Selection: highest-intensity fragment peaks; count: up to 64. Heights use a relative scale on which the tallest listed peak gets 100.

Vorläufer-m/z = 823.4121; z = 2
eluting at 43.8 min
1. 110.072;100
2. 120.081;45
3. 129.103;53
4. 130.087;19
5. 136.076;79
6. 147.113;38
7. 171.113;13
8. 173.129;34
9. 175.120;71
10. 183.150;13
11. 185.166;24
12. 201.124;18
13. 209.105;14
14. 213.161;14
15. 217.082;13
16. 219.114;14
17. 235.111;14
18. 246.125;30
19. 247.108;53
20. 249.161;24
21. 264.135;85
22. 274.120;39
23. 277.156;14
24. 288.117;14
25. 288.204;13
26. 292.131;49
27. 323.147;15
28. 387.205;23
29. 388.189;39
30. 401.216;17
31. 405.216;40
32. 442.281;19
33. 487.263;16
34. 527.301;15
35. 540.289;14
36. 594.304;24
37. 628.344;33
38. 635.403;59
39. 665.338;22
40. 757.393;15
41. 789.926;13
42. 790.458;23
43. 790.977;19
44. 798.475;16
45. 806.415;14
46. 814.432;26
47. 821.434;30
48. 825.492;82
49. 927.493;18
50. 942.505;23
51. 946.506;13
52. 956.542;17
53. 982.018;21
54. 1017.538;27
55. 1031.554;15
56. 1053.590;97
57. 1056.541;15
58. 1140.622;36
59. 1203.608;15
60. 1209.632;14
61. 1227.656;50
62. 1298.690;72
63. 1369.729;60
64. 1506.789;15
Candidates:
1. SIGGFQEGIQVEPER (confidence 80%)
Measured neutral mass: 1644.810 Da
Interpreted peaks:
  120.081 imm(F)
  173.129 a(2)
  175.120 y(1)
  201.124 b(2)
  401.216 y(3)
  757.393 y(6)
  927.493 y(8)
  1056.541 y(9)

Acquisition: Proteolytic enzyme: trypsin. Frag. method: HCD.